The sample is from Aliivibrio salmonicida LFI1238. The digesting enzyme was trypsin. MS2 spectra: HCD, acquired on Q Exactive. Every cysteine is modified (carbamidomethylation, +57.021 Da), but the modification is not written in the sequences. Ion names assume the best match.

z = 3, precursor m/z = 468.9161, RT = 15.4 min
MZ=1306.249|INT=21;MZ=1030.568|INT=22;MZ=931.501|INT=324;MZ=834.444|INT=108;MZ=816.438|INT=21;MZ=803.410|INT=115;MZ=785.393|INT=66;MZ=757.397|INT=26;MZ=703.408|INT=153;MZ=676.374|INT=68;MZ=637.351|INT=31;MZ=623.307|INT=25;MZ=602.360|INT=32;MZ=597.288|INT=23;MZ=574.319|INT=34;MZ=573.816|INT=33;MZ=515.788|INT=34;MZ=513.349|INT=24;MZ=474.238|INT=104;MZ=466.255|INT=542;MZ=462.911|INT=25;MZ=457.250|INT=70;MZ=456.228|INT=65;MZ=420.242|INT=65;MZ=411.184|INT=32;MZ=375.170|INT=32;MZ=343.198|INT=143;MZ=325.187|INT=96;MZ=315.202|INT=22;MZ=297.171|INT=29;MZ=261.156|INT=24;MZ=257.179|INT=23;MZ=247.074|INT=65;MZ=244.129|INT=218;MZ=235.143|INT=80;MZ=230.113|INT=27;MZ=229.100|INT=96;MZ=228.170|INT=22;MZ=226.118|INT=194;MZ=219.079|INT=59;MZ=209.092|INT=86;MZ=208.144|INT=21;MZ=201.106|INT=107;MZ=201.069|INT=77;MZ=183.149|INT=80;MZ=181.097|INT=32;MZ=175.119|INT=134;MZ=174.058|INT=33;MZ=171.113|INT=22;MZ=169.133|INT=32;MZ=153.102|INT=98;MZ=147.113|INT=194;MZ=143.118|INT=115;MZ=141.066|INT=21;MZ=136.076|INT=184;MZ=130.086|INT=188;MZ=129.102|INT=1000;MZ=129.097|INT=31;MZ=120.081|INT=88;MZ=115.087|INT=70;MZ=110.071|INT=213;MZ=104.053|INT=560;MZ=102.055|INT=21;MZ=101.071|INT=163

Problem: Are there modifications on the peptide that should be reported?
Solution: None to report.

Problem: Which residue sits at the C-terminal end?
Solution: Lysine, i.e. K.

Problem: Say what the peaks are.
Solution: y1 147.113, y5 602.360, y6 703.408, y7 834.444, y8 931.501, y8++ 466.255, y9 1030.568, y9++ 515.788, y11++ 637.351, b2 247.074, b3 375.170, b4 474.238, y1-H2O 129.102, y1-NH3 130.086, y7-H2O 816.438, y8-H2O++ 457.250, b4-H2O 456.228, a2 219.079, prec-H2O+++ 462.911, int. PM-CO 201.106, int. KV 228.170, int. PM 229.100, int. DK 244.129, int. DKV 343.198, imm E 102.055, imm M 104.053

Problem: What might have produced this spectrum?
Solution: MDKVPMTIRGEK 99%

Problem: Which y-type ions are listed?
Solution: y1, y5, y6, y7, y8, y9 and y11.

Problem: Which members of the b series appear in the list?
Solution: b2, b3 and b4.

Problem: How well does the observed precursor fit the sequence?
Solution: Against the calculated m/z of 468.9161, the error is 0.0 ppm.

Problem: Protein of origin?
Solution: Transcription elongation factor GreA (greA, B6END3), residues 1 to 12.